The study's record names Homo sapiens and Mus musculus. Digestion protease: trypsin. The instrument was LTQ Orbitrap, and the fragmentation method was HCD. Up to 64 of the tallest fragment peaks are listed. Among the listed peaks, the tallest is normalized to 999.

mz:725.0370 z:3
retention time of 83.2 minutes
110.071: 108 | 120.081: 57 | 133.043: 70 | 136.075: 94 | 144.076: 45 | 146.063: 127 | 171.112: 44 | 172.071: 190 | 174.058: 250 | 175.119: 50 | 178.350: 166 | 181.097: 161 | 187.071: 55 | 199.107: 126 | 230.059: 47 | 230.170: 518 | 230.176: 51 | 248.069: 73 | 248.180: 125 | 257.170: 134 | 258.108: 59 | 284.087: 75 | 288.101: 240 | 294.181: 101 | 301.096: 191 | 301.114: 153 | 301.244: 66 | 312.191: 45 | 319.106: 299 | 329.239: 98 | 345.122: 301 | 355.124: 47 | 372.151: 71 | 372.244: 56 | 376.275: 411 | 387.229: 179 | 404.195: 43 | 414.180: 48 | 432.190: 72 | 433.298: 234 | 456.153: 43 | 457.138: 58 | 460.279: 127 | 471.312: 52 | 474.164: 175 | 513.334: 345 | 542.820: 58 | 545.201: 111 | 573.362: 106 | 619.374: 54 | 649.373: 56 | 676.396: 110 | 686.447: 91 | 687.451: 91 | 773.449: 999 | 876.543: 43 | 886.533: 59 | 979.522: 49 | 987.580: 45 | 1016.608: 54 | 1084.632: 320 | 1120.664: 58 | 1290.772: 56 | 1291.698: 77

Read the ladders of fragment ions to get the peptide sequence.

Neutral precursor mass: 2172.089 Da, from m/z 725.0370 at charge 3+.

y series, read from the C-terminus, beginning at water plus a proton (19.018):
y1 376.275: +357.257 = K(+229.16)
y2 513.334: +137.059 = H
y3 676.396: +163.062 = Y
y4 773.449: +97.053 = P
y5 886.533: +113.084 = L/I
y6 987.580: +101.047 = T
y7 1084.632: +97.052 = P
The last y ion falls 1088.46 short of MH+, which corresponds to a gap, left open

The b series goes from the N-terminus, and its starting value is a proton (1.007):
b1 174.058: +173.051 = M with the terminal +42.01
b2 288.101: +114.043 = N
b3 345.122: +57.021 = G
b4 474.164: +129.042 = E
b5 545.201: +71.037 = A

Across the two ladders, b 545.201 to the complement of y 1084.632: 544.27 = a gap, left open

That gives (ac)-MNGEA{544.27}PTLPYHK(tmt); these steps do not settle the rest. Read L as L or I.

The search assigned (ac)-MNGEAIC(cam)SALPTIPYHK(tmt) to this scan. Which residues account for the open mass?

The gap of 544.27 is IC(cam)SAL, calculated 544.268.
Total: 2172.091 Da calculated, 2172.089 Da from the precursor.

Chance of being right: 0.99
Peaks accounted for: 376.275 y1; 513.334 y2; 257.170 y2(2+); 676.396 y3; 773.449 y4; 387.229 y4(2+); 886.533 y5; 987.580 y6; 1084.632 y7; 542.820 y7(2+); 174.058 b1; 288.101 b2; 345.122 b3; 474.164 b4; 545.201 b5; 456.153 b4-18; 457.138 b4-17; 146.063 a1; 144.076 int. NG-28; 171.112 int. PT-28; 172.071 int. NG; 181.097 int. PT-18; 187.071 int. GE; 199.107 int. PT; 230.059 int. C(cam)S-18; 248.069 int. C(cam)S; 258.108 int. GEA; 294.181 int. LPT-18; 301.096 int. C(cam)SA-18; 301.114 int. NGE; 312.191 int. LPT; 319.106 int. C(cam)SA; 372.151 int. NGEA; 432.190 int. AIC(cam)S; 110.071 H immonium; 133.043 C(cam) immonium; 136.075 Y immonium; 230.170 whole tag